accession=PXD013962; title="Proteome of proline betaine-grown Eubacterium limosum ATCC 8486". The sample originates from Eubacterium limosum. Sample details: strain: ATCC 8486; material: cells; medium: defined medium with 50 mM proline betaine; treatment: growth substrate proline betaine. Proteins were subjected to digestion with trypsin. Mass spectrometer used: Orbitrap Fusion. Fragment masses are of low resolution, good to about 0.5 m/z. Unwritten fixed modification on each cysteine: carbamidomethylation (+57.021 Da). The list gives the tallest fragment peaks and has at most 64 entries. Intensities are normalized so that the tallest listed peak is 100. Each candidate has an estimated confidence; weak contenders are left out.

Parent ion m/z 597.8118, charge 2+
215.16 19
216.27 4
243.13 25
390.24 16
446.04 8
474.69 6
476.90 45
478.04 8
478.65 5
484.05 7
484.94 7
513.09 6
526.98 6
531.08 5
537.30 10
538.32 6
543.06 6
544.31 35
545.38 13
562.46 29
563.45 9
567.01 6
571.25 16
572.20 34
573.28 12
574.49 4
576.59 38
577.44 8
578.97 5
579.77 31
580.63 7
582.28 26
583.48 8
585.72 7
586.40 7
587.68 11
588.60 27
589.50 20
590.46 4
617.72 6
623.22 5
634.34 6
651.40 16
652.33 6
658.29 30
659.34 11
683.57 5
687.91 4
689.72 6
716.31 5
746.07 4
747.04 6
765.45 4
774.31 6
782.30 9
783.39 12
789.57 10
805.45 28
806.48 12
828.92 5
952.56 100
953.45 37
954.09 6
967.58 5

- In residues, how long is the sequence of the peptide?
  It has 11 residues.

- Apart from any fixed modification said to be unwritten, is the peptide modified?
  No modification to report.

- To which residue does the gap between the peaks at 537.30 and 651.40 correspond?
  The step is 114.10; asparagine (N) has residue mass 114.04 and matches it.

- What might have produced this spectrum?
  LEFFNPGGSVK (99%)

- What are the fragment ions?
  544.31: y6
658.29: y7
952.56: y9
476.90: y9^2
243.13: b2
537.30: b4
651.40: b5
634.34: b5-NH3
215.16: a2
390.24: b3 or y4
805.45: y8 or b7
545.38: y6 M+1
652.33: b5 M+1
659.34: y7 M+1
953.45: y9 M+1

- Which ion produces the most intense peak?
  The peak at m/z 952.56 comes from y9, that is, the last 9 residues (FFNPGGSVK), charge 1+.